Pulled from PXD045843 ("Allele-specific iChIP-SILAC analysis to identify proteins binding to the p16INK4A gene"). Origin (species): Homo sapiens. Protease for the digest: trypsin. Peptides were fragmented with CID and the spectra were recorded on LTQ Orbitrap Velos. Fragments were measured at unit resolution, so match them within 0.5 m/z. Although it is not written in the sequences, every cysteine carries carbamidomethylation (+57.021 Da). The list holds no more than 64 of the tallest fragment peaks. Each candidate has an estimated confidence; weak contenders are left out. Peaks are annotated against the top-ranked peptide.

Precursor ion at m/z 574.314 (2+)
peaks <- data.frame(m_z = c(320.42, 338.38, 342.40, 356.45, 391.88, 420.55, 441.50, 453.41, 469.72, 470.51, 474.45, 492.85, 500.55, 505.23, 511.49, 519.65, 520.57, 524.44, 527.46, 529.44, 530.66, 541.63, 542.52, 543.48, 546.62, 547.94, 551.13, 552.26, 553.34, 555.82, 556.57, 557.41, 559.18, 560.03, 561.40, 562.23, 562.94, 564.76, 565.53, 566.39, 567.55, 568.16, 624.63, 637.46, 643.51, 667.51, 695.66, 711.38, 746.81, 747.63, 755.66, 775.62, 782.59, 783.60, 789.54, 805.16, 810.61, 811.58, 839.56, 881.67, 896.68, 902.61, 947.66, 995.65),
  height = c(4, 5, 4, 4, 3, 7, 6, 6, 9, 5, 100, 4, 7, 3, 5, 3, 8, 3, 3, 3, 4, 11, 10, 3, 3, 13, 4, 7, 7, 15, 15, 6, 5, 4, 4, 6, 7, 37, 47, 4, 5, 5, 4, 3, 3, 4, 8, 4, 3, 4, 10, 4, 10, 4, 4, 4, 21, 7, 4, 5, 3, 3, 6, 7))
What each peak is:
338.38 → b3
453.41 → b4
474.45 → y8 2+
511.49 → y4
524.44 → b5
565.53 → precursor-H2O 2+
637.46 → b6
695.66 → y6
810.61 → y7
811.58 → y7 13C
896.68 → b8
947.66 → y8
995.65 → b9
Best candidate: SLHDALCVVK[Label:13C(6)] (confident, 99%)
Theoretical neutral mass: 1146.6163 Da
Explained intensity: 41%
Bond coverage: 7 of 9
Taxon: Homo sapiens
Order not shown by the fragments: S1-L2, C7-V8